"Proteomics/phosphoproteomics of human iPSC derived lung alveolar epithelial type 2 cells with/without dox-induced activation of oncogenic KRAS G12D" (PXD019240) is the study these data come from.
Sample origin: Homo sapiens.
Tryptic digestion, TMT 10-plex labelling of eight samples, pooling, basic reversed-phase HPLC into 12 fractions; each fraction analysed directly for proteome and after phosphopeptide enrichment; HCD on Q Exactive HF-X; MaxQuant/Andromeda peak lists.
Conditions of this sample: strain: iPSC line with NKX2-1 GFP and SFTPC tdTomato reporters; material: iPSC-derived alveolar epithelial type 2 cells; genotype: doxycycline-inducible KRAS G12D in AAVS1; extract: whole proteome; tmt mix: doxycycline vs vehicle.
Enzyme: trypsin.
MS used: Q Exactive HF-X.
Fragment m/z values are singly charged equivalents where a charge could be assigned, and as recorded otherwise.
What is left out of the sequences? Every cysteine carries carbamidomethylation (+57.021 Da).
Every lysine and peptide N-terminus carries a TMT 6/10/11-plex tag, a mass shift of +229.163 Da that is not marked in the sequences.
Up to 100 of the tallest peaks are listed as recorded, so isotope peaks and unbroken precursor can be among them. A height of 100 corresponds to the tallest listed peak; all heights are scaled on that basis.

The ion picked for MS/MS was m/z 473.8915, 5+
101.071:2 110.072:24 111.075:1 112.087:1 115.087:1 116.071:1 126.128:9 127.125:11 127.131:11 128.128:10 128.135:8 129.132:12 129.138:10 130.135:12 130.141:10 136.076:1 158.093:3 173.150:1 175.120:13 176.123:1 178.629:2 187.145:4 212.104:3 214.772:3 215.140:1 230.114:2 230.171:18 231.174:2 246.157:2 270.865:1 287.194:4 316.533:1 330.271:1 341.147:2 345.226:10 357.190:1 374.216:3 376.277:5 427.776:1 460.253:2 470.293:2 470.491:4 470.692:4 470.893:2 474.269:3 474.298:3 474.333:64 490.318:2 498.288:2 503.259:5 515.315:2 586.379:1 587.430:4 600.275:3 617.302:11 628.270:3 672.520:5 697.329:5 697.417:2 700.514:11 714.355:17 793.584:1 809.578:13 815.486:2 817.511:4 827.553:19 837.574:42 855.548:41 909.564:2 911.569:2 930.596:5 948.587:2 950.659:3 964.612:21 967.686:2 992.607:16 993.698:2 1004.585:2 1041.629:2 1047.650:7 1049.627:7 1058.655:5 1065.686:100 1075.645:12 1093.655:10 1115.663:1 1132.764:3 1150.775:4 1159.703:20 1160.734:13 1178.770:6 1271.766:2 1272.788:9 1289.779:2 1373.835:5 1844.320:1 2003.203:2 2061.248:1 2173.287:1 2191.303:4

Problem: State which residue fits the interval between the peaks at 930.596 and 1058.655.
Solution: The residue mass of glutamine (Q) is 128.059, which matches the gap of 128.059.

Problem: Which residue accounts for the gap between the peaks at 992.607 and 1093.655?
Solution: The gap equals 101.048 and corresponds to threonine (T), which has a residue mass of 101.048.

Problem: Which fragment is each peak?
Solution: 175.120 [y(1) +R], 345.226 [y(3) +AV], 460.253 [y(4) +D], 817.511 [y(5) +K], 930.596 [y(6) +I], 1058.655 [y(7) +Q], 1159.703 [y(8) +T], 1272.788 [y(9) +L], 1373.835 [y(10) +T], 287.194 [b(1) +G], 498.288 [b(3) +PN], 855.548 [b(4) +K], 992.607 [b(5) +H], 1093.655 [b(6) +T], 158.093 [y(1)-NH3], 1041.629 [y(7)-NH3], 2061.248 [y(14)-H2O], 1075.645 [b(6)-H2O], 1289.779 [b(8)-H2O], 2003.203 [b(12)-H2O], 827.553 [a(4)], 964.612 [a(5)], 470.293 [precursor-H2O 5+], 470.491 [precursor-NH3 5+], 586.379 [int(IKD)], 101.071 [imm. Q], 110.072 [imm. H], 112.087 [imm. R-NH3], 230.171 [tag ion], 126.128 [tag reporter], 127.125 [tag reporter], 127.131 [tag reporter], 128.128 [tag reporter], 128.135 [tag reporter], 129.132 [tag reporter], 129.138 [tag reporter], 130.135 [tag reporter], 130.141 [tag reporter], 111.075 [imm. H isotope], 176.123 [y(1) isotope], 231.174 [tag ion isotope], 470.692 [precursor-NH3 5+ isotope], 470.893 [precursor-NH3 5+ 2nd isotope]

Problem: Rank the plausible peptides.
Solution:
1. GPNKHTLTQIKDAVR (prob. 99%)

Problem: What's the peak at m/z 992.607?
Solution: The signal at m/z 992.607 is annotated b(5): the first 5 residues (GPNKH), charge 1+.